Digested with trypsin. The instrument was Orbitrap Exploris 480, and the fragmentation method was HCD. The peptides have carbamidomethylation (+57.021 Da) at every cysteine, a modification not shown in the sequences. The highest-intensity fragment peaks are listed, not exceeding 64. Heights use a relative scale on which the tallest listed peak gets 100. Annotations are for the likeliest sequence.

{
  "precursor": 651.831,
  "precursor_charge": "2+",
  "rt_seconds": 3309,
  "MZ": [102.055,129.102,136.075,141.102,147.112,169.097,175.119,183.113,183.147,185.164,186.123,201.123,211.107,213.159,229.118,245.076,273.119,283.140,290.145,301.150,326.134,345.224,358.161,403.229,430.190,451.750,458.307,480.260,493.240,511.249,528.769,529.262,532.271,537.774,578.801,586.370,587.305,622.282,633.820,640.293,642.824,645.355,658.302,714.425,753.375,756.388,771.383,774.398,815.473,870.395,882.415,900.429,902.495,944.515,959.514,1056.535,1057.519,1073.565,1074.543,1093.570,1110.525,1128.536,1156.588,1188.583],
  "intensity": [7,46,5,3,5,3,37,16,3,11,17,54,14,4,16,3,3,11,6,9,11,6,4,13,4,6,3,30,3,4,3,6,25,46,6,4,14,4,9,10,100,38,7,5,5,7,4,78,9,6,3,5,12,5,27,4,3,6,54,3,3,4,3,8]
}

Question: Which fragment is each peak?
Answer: 102.055 (a1) | 175.119 (y1) | 186.123 (int. GK) | 201.123 (a2) | 211.107 (b2-H2O) | 229.118 (b2) | 273.119 (y2-NH3) | 290.145 (y2) | 301.150 (int. DGK) | 326.134 (b3-H2O) | 358.161 (int. EID) | 403.229 (y3) | 430.190 (int. DGKE) | 451.750 (y7²⁺) | 480.260 (y8²⁺) | 511.249 (b5-H2O) | 528.769 (y9-H2O²⁺) | 529.262 (b5) | 532.271 (y4) | 537.774 (y9²⁺) | 578.801 (y10-NH3²⁺) | 587.305 (y10²⁺) | 640.293 (b6-H2O) | 642.824 (prec-H2O²⁺) | 645.355 (y5) | 658.302 (b6) | 753.375 (b7-H2O) | 756.388 (y6-H2O) | 771.383 (b7) | 774.398 (y6) | 882.415 (b8-H2O) | 900.429 (b8) | 902.495 (y7) | 959.514 (y8) | 1056.535 (y9-H2O) | 1057.519 (y9-NH3) | 1074.543 (y9) | 1110.525 (b10-H2O) | 1128.536 (b10) | 1156.588 (y10-NH3)

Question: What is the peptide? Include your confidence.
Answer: EVDGKEIEIDR
Probability: 99%

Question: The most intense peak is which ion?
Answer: mz=642.824; ion=prec-H2O²⁺; description=the whole peptide after loss of water

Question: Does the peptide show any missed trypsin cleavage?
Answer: Number missed: 1, directly after K5.